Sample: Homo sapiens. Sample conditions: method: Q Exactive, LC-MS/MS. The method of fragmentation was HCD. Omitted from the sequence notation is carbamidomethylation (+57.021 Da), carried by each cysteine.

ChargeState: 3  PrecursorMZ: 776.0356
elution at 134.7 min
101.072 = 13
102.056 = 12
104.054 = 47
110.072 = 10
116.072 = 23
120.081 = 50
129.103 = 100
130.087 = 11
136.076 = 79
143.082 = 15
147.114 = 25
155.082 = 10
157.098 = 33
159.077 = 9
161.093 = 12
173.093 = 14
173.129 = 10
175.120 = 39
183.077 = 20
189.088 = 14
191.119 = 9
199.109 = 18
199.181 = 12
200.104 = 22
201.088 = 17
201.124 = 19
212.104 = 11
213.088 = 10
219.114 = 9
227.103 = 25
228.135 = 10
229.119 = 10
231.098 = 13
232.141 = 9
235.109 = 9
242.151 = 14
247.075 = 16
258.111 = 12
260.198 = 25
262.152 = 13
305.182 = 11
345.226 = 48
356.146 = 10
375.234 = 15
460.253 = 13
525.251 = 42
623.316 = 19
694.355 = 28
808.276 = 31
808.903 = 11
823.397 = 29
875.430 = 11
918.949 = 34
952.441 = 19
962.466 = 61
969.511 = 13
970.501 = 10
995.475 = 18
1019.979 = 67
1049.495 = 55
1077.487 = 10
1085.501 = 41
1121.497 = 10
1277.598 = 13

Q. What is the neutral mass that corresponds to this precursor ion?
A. 2325.085 Da, found by subtracting 1.00728 from the m/z and multiplying the difference by 3.

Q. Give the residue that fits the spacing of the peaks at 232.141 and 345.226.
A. The spacing of 113.085 matches leucine or isoleucine (L/I), whose residue mass is 113.084.

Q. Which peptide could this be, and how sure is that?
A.
* GVMDSGYRPNLSPEEAYDLGR (99%)

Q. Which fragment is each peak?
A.
ion	m/z
y1	175.12
y2	232.14
y3	345.23
y4	460.25
y5	623.32
y6	694.36
y7	823.40
y8	952.44
y9	1049.50
y9^2+	525.25
y14^2+	808.90
y16^2+	918.95
y17^2+	962.47
y18^2+	1019.98
y19^2+	1085.50
b2	157.10
b10	1077.49
b12	1277.60
a2	129.10
internal EA-CO	173.09
internal LS-CO	173.13
internal EA-H2O	183.08
internal PE-CO	199.11
internal EA	201.09
internal LS	201.12
internal PN	212.10
internal PE	227.10
internal NL	228.14
internal DL	229.12
internal AY	235.11
internal MD	247.08
internal PEE	356.15
immonium E	102.06
immonium M	104.05
immonium Y	136.08

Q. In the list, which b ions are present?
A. b2, b10 and b12.